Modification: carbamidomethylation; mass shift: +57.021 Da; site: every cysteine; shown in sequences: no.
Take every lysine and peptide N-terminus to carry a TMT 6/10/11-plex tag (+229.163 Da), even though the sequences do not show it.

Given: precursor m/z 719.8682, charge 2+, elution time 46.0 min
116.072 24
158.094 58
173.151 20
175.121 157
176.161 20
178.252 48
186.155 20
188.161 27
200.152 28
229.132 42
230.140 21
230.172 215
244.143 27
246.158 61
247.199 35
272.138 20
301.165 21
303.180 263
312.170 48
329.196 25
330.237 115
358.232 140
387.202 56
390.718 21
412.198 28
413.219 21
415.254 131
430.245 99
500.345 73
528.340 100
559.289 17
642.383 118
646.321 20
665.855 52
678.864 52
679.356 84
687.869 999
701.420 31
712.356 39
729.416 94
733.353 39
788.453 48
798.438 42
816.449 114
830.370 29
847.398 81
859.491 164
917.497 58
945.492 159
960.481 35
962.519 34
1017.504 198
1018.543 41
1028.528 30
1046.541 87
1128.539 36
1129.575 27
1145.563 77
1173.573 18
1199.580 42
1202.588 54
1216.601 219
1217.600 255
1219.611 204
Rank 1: QGINSSETM(+15.99)AR
Match confidence: very strong
PTMs: oxidation on M9
Molecular formula: C54[13C]4H100N17[15N]O22S
Calculated monoisotopic mass: 1437.7085 Da
Backbone bonds with an ion: 10 of 10
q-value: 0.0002
Protein: DNA helicase RecQ (Dhaf_2928, B8FYM8)
Location: 592-602
Organism: Desulfitobacterium hafniense
Measured neutral mass: 1437.722 Da
Order not shown by the fragments: none
Peak annotations:
687.869 → p-CH4SO++
230.172 → tag ion
1017.504 → y10-CH4SO+
945.492 → b7+
175.121 → y1+
358.232 → b1+
415.254 → b2+
642.383 → b4+
330.237 → a1+
816.449 → b6+
528.340 → b3+
430.245 → y4-CH4SO+
729.416 → b5+
1046.541 → b8+
847.398 → y8-CH4SO+
500.345 → a3+
246.158 → y2+
917.497 → a7+
158.094 → y1-NH3+
788.453 → a6+
229.132 → y2-NH3+
798.438 → b6-H2O+
1018.543 → a8+
733.353 → y7-CH4SO+
960.481 → y9-CH4SO+
701.420 → a5+
1028.528 → b8-H2O+
1129.575 → b9-CH4SO+
329.196 → y3-CH4SO+
646.321 → y6-CH4SO+
559.289 → y5-CH4SO+

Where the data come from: The sample originates from Desulfitobacterium hafniense DCB-2. Sample conditions: strain: DCB-2; material: cells; extract: OFF-Gel peptide fraction; fraction: 07. The protease used was trypsin. Fragmentation was carried out by HCD, with Orbitrap Fusion Lumos as the instrument.